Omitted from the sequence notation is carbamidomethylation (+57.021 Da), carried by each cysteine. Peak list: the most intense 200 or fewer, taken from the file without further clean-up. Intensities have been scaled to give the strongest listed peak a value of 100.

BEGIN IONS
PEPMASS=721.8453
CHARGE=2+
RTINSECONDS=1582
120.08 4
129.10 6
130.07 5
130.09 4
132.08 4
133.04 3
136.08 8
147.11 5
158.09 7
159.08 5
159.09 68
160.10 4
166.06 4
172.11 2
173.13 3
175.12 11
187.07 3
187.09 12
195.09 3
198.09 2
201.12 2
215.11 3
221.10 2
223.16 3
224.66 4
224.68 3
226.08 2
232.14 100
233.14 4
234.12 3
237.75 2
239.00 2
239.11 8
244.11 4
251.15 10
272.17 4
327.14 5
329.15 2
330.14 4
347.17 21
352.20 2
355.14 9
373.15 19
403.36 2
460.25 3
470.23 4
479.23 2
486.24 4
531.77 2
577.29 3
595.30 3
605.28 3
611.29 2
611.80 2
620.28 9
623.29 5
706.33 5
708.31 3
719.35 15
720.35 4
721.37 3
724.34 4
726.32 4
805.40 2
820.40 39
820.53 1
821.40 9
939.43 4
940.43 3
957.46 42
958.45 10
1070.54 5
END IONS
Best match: EGWIHTVCIN[Deamidated]GR (high)
Modifications: deamidation on N10; Formula: C62H95N19O19S; Calculated monoisotopic mass: 1441.6772 Da; Precursor mass error: -0.8 ppm; Explained intensity: 79%; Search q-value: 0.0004; Source protein: Complement factor H (CFH, P08603); Residues: 785-796; Protein's organism: Homo sapiens
Fragment ions: 175.12: y1, 232.14: y2, 347.17: y3, 460.25: y4, 620.28: y5, 719.35: y6, 820.40: y7, 957.46: y8, 479.23: y8^2, 1070.54: y9, 187.07: b2, 373.15: b3, 486.24: b4, 623.29: b5, 724.34: b6, 158.09: y1-NH3, 215.11: y2-NH3, 329.15: y3-H2O, 330.14: y3-NH3, 470.23: y8-H2O^2, 355.14: b3-H2O, 605.28: b5-H2O, 706.33: b6-H2O, 805.40: b7-H2O, 159.08: a2, 595.30: a5, 173.13: internal-TV-CO, 201.12: internal-TV, 221.10: internal-HT-H2O, 223.16: internal-IH-CO, 239.11: internal-HT, 244.11: internal-GW, 251.15: internal-IH, 352.20: internal-IHT, 133.04: imm. C(cam), 159.09: imm. W, 160.10: imm. W isotope, 233.14: y2 isotope, 720.35: y6 isotope, 821.40: y7 isotope

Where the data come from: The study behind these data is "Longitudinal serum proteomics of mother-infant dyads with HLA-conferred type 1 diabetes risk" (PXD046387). The material is from Homo sapiens. Serum diluted in 8 M urea, reduced (DTT), alkylated (IAA), trypsin digested, SepPak desalted; 500 ng on EASY-nLC 1200 with 40 cm C18 column, Q Exactive HF, data-dependent top-15 HCD. Sample conditions: material: serum; clinical group: HLA-conferred type 1 diabetes risk; time: time of delivery. Digestion protease: trypsin. The fragmentation method was HCD, and the measurements were made on Q Exactive HF.